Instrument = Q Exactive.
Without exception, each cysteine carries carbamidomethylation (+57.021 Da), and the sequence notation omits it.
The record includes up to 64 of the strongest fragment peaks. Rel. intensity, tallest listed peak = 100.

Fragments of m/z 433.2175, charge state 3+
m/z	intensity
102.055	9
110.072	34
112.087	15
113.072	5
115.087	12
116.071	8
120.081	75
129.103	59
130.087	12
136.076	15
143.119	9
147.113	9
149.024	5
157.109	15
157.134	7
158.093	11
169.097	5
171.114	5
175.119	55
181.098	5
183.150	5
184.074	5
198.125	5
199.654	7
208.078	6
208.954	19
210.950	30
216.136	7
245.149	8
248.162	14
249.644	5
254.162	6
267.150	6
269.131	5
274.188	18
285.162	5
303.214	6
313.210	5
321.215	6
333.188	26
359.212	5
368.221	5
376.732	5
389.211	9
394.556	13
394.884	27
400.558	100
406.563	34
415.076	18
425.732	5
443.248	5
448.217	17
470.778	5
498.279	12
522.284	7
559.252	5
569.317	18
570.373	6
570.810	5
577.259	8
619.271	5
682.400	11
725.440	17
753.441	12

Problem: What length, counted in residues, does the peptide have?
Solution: The peptide is 10 residues long.

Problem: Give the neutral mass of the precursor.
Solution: Subtract 1.00728 from the m/z and multiply the result by 3: 1296.631 Da.

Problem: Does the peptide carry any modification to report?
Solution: Yes, report phosphorylation on S4.

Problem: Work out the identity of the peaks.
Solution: 175.12 y1 | 333.19 y3 | 448.22 y4 | 577.26 y5 | 313.21 b2 | 157.11 b2²⁺ | 158.09 y1-NH3 | 559.25 y5-H2O | 522.28 y9-H3PO4²⁺ | 248.16 b4-H3PO4²⁺ | 376.73 b6-H3PO4²⁺ | 400.56 parent-H3PO4³⁺ | 102.06 immonium E | 112.09 immonium R-NH3

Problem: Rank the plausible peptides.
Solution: RRLS(ph)KEDASR (confident, 99%)

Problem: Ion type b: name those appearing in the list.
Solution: b2.